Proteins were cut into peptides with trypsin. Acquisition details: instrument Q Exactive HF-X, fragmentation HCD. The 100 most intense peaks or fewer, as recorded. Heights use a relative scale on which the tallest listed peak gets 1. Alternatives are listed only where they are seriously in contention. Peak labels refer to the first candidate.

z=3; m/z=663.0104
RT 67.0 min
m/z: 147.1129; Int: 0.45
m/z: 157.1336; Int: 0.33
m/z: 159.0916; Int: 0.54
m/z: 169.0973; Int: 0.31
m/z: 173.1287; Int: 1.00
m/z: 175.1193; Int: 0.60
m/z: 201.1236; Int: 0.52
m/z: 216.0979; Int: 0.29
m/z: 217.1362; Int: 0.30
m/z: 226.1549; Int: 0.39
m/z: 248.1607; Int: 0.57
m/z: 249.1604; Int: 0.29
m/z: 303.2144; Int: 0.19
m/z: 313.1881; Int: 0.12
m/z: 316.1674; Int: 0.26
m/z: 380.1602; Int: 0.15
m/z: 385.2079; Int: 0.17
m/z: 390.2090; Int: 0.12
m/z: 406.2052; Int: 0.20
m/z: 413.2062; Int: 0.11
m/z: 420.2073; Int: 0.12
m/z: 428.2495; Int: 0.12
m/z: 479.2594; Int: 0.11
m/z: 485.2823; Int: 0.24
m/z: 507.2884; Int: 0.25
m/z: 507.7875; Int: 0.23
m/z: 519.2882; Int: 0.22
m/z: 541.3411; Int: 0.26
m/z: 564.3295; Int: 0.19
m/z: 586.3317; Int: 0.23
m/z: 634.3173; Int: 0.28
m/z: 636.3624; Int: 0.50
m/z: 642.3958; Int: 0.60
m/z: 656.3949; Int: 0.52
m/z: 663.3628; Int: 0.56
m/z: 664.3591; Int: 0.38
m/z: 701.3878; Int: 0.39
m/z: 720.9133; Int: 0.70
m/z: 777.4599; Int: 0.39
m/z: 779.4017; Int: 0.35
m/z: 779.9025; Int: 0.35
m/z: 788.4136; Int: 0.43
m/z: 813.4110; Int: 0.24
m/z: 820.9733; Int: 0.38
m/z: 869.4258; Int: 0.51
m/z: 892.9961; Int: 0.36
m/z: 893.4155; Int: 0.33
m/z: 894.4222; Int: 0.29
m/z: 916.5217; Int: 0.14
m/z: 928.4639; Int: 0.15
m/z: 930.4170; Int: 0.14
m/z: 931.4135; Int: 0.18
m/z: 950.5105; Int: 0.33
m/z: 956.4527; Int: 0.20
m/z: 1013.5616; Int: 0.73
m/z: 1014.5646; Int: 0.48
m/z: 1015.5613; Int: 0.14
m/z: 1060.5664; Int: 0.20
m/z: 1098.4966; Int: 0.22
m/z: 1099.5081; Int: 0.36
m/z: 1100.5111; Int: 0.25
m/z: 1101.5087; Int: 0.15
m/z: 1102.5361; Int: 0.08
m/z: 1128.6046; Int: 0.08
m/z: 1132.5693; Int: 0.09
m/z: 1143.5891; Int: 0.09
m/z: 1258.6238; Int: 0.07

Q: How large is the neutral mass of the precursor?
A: 1986.009 Da [(m/z − 1.00728) × 3].

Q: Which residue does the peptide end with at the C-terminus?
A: K, that is, lysine.

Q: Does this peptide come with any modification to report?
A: No modifications to list.

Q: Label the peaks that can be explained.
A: 147.1129 = y1, 216.0979 = b2, 248.1607 = y2, 313.1881 = PKS internal, 413.2062 = b4-17, 420.2073 = y4, 507.2884 = y10^2, 507.7875 = y10^2 13C, 701.3878 = y7, 779.4017 = y14^2, 779.9025 = y14^2 13C, 788.4136 = y8, 916.5217 = y9, 956.4527 = b8-18, 1013.5616 = y10, 1014.5646 = y10 13C, 1015.5613 = y10 13C2

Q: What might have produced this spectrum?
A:
1. QSTLYSFFPKSPALGDTK 99%

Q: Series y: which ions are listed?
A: y1, y2, y4, y7, y8, y9, y10 and y14.

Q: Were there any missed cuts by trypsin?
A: Missed cleavage count: 1; located after K10.

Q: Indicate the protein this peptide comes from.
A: DNA mismatch repair protein Msh6 (Msh6, P54276), residues 4 to 21.